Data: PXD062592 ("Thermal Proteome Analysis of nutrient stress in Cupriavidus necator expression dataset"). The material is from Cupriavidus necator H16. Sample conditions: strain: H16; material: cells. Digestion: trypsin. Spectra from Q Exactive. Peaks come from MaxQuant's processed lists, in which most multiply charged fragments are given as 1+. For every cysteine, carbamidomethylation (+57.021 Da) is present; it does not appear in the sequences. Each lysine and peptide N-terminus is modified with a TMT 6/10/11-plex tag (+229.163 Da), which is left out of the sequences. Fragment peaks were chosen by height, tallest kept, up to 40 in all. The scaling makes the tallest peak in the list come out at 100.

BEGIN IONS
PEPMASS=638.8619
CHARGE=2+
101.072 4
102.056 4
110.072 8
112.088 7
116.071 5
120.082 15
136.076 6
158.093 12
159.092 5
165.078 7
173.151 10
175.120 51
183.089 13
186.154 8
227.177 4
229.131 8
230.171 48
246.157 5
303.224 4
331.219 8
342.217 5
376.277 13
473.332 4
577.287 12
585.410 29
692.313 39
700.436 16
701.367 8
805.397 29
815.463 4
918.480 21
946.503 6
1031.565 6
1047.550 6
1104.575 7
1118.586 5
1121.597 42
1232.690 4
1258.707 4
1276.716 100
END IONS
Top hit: TMDDLLLAR [very strong]
Modified residues: only the fixed ones
Calculated monoisotopic mass: 1275.7060 Da
Precursor error: +2.6 ppm
Matched intensity: 70%
Bonds covered: 8 of 8
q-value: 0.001
Species: Cupriavidus necator
Residues the ladder does not order: none
Fragment ions:
m/z 112.09: immonium R-NH3
m/z 158.09: y1-NH3
m/z 175.12: y1
m/z 227.18: internal LL
m/z 229.13: y2-NH3
m/z 230.17: whole tag
m/z 246.16: y2
m/z 303.22: a1
m/z 331.22: b1
m/z 342.22: y3-NH3
m/z 577.29: b3
m/z 585.41: y5
m/z 692.31: b4
m/z 700.44: y6
m/z 805.40: b5
m/z 815.46: y7
m/z 918.48: b6
m/z 946.50: y8
m/z 1031.57: b7
m/z 1276.72: p